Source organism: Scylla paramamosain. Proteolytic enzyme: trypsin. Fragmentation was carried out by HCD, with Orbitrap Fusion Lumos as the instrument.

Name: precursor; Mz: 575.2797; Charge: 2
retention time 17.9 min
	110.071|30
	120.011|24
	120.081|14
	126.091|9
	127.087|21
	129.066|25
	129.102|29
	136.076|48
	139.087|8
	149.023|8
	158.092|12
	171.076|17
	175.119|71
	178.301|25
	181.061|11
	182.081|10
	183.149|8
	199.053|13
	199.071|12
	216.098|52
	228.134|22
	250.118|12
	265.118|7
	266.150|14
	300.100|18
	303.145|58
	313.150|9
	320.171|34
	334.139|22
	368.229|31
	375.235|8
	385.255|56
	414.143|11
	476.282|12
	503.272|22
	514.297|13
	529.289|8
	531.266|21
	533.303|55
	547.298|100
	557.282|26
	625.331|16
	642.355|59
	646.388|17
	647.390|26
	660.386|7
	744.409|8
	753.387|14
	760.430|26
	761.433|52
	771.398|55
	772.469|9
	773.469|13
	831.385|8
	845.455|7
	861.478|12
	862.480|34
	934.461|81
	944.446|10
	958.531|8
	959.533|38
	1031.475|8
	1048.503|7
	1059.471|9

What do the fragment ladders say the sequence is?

The neutral mass is 1148.545 Da for the 2+ precursor at m/z 575.2797.

In the y series, reading runs from the C-terminus and begins at water plus a proton (19.018):
y1 175.119: +156.101 = R
y3 385.255: +210.136 = maybe L/I + P; order not shown
y4 514.297: +129.042 = E
y5 642.355: +128.058 = Q
y6 771.398: +129.043 = E
y7 934.461: +163.063 = Y
y8 1048.503: +114.042 = N
Spacing between the final y ion and MH+: 101.05 = T

These steps get as far as TNYEQE[gap 210.136]R, leaving the gaps open.

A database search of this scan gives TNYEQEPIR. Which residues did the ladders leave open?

PI weighs 210.137, for the gap of 210.136.
Calculated mass 1148.546 Da; observed 1148.545 Da.

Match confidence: near certain
Marked peaks:
- 175.119: y1 +R
- 385.255: y3 +PI
- 514.297: y4 +E
- 642.355: y5 +Q
- 771.398: y6 +E
- 934.461: y7 +Y
- 1048.503: y8 +N
- 216.098: b2 +TN
- 158.092: y1-NH3
- 368.229: y3-NH3
- 625.331: y5-NH3
- 753.387: y6-H2O
- 1031.475: y8-NH3
- 199.071: b2-NH3
- 136.076: immonium Y